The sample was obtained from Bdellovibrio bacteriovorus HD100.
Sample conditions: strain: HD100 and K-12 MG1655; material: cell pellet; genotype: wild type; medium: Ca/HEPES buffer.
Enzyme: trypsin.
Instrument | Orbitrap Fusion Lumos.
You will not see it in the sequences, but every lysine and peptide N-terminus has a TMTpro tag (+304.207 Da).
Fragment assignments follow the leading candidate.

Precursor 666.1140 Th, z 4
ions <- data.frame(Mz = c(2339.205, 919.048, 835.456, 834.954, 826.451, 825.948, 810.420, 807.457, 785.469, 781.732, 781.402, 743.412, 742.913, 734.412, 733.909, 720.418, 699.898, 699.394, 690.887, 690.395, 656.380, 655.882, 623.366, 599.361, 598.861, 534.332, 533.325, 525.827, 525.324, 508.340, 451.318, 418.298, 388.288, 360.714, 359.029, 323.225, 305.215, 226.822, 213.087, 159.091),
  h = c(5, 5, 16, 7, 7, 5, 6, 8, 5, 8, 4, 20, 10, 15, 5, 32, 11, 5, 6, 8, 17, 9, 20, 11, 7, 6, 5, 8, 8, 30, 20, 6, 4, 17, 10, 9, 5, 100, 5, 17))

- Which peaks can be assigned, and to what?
  m/z 159.091: Imm-W
m/z 213.087: int PD
m/z 305.215: cleaved tag
m/z 360.714: y_4^2
m/z 451.318: y_1
m/z 508.340: y_2
m/z 525.324: b_7^2
m/z 525.827: b_7^2 M+1
m/z 598.861: b_8^2
m/z 623.366: y_3
m/z 655.882: b_9^2
m/z 690.395: b_10-H2O^2
m/z 690.887: b_10-NH3^2
m/z 699.394: b_10^2
m/z 720.418: y_4
m/z 733.909: b_11-H2O^2
m/z 742.913: b_11^2
m/z 807.457: y_5
m/z 825.948: b_13-H2O^2
m/z 826.451: b_13-NH3^2
m/z 834.954: b_13^2

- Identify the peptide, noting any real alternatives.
  * RITFAGVFNSSPSWSPDGK | 98%

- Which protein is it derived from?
  Tol-Pal system protein TolB (tolB, Q6MRB2), residues 349 to 367.